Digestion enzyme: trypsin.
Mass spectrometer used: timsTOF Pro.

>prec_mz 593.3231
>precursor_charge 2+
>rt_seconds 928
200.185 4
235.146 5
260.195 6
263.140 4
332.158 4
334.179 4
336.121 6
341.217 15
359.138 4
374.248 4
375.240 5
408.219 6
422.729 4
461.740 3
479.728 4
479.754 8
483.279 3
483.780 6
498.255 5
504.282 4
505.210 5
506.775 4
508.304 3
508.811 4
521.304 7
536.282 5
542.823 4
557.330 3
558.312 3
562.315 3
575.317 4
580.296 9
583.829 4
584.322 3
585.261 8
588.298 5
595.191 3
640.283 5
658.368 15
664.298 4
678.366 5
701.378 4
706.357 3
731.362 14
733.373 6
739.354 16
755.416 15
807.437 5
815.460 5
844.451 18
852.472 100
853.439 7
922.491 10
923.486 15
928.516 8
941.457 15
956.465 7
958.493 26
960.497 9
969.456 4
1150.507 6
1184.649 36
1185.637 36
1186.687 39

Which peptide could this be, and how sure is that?
YGLPPHFNIK (near certain, 99%)

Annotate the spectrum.
y2 (260.195); b3 (334.179); y8++ (483.279); y4-NH3 (504.282); y4 (521.304); prec-H2O++ (584.322); y5 (658.368); y6 (755.416); y7 (852.472); prec (1185.637)
Likely interfering peptide: LLNLNNELNK/2 at m/z 592.83, with b3 (341.217); y6 (731.362); y7 (844.451); y8 (958.493)